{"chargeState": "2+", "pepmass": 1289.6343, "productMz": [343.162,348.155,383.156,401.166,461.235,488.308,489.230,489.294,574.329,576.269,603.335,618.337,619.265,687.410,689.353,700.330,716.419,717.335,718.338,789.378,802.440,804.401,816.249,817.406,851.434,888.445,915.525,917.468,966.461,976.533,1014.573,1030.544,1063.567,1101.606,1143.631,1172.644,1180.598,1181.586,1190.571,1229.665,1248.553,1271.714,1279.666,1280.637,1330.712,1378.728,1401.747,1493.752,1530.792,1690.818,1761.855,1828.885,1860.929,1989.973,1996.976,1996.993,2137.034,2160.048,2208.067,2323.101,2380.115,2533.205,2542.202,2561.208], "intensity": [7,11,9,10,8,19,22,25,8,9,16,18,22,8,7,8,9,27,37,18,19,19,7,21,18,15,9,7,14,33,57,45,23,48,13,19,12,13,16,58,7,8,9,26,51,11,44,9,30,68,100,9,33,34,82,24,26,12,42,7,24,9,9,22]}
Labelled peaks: 489.294 is y3; 618.337 is y4; 1014.573 is y8; 1101.606 is y9; 1172.644 is y10; 1229.665 is y11; 1330.712 is y12; 1401.747 is y13; 1530.792 is y14; 1690.818 is y15; 1761.855 is y16; 1860.929 is y17; 1989.973 is y18; 2137.034 is y19; 2208.067 is y20; 2323.101 is y21; 2380.115 is y22; 1190.571 is y22++; 718.338 is b7; 817.406 is b8; 888.445 is b9; 1248.553 is b12; 700.330 is b7-H2O; 1280.637 is p-H2O++; 343.162 is VGDA internal; 348.155 is AFE internal
Sequence: VVGDAFEVAC(+57.02)EATGASPLSVEWKR - 0.99
PTMs: carbamidomethylation on C10; Molecular formula: C113H176N30O37S; Explained intensity: 57%; Backbone bonds with an ion: 17 of 23; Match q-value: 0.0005; From protein: Uncharacterized protein (NEMVEDRAFT_v1g236748, A7RYG0); Neutral mass: 2577.254 Da; Order not fixed by the main ion series: P17-V20, W22-R24

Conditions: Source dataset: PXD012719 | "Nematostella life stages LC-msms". This sample is of Nematostella vectensis origin. Digest: trypsin. Mass spectrometer: Q Exactive. Fragment m/z values are singly charged equivalents where a charge could be assigned, and as recorded otherwise.